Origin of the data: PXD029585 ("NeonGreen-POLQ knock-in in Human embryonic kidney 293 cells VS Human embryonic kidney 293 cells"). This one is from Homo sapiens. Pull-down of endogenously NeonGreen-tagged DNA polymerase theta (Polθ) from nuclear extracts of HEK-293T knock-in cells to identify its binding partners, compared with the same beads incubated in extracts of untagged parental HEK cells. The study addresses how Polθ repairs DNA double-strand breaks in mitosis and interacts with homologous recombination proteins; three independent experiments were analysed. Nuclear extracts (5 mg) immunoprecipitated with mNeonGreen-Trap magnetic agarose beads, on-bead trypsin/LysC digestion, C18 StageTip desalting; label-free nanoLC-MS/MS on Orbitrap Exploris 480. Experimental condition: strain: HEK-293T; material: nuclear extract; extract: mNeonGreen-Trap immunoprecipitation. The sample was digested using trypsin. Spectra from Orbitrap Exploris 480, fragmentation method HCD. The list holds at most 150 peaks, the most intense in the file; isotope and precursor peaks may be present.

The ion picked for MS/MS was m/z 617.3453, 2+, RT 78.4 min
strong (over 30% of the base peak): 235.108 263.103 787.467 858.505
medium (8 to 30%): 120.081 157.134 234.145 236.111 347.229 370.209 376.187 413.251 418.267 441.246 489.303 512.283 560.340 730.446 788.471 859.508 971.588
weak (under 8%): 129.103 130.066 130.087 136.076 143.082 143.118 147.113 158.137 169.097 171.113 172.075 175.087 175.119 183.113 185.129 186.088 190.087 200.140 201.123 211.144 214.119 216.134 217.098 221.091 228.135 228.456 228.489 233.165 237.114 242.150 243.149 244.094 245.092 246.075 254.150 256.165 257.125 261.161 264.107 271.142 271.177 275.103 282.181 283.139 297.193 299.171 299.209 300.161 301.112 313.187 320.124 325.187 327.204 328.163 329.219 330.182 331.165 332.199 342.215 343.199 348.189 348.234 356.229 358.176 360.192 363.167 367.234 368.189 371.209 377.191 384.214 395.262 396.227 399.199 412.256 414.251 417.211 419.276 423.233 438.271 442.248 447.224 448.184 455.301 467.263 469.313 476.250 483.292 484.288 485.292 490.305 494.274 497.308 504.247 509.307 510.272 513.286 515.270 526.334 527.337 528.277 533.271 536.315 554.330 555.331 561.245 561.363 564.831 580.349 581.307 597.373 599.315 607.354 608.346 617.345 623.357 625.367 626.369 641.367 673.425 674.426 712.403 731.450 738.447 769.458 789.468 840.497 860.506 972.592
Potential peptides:
* DFLAGGIAAAISK, 0.99
Modified residues: none
Elemental formula: C56H92N14O17
Backbone bonds with an ion: 11 of 12
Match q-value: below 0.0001
Protein match: ADP/ATP translocase 3 (SLC25A6, P12236)
Taxon: Homo sapiens
Neutral mass: 1232.676 Da
What each peak is:
* 120.08 = imm F
* 129.10 = y1-18
* 130.09 = y1-17
* 143.08 = AA internal
* 143.12 = GI-28 internal
* 147.11 = y1
* 157.13 = LA-28 internal
* 158.14 = LA-28 internal isotope
* 171.11 = GI internal
* 183.11 = IS-18 internal
* 185.13 = LA internal
* 186.09 = AGG internal
* 201.12 = IS internal
* 214.12 = AAA internal
* 216.13 = y2-18
* 228.14 = GGI internal
* 233.17 = FL-28 internal
* 234.15 = y2
* 235.11 = a2
* 236.11 = a2 isotope
* 237.11 = a2 2nd isotope
* 242.15 = LAG internal
* 245.09 = b2-18
* 256.17 = IAA internal
* 261.16 = FL internal
* 263.10 = b2
* 264.11 = b2 isotope
* 299.17 = LAGG internal
* 313.19 = GIAA internal
* 327.20 = IAAA internal
* 329.22 = y3-18
* 332.20 = FLA internal
* 343.20 = AAIS internal
* 347.23 = y3
* 348.19 = a3
* 348.23 = y3 isotope
* 358.18 = b3-18
* 376.19 = b3
* 377.19 = b3 isotope
* 418.27 = y4
* 447.22 = b4
* 476.25 = a5
* 489.30 = y5
* 490.31 = y5 isotope
* 504.25 = b5
* 560.34 = y6
* 608.35 = precursor-18^2+
* 617.35 = precursor^2+
* 673.43 = y7
* 674.43 = y7 isotope
* 730.45 = y8
* 731.45 = y8 isotope
* 769.46 = y9-18
* 787.47 = y9
* 788.47 = y9 isotope
* 789.47 = y9 2nd isotope
* 840.50 = y10-18
* 858.51 = y10
* 859.51 = y10 isotope
* 860.51 = y10 2nd isotope
* 971.59 = y11
* 972.59 = y11 isotope